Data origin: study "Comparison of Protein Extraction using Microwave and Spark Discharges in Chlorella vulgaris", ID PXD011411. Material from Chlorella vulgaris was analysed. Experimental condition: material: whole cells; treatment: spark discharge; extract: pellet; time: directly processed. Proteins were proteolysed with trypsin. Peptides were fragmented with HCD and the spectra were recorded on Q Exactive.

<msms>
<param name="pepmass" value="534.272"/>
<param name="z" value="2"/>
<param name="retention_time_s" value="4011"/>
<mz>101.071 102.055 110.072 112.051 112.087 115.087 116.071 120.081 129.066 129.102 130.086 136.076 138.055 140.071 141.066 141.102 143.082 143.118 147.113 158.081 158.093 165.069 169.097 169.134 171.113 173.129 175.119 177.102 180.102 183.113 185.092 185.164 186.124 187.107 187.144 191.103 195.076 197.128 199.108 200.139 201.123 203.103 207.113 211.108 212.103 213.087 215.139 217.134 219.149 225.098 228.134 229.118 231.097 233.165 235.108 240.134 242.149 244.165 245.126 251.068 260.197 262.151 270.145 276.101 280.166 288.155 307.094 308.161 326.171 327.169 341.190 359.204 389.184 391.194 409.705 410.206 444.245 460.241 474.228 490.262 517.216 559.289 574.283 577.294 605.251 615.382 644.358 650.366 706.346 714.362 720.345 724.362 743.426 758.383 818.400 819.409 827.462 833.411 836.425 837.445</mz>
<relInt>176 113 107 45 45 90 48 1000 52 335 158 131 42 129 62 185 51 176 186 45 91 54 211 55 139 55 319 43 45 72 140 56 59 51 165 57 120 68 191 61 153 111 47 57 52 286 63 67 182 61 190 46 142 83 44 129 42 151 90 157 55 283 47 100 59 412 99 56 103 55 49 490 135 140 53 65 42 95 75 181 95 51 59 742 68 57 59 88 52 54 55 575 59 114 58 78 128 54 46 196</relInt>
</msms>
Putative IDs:
#1 ETLFSVESR (almost certain)
PTMs: none
Organism: Chlorella vulgaris
Measured neutral mass: 1066.529 Da
Stretches of unproven order: E1-T2
Annotation:
a1	102.055
Imm-R-NH3	112.087
Imm-F	120.081
y1-NH3	158.093
y1	175.119
a2	203.103
b2-H2O	213.087
b2	231.097
y2-NH3	245.126
y2	262.151
b3-H2O	326.171
y3	391.194
y4	490.262
y5-H2O	559.289
y5	577.294
y6-H2O	706.346
y6	724.362
y7	837.445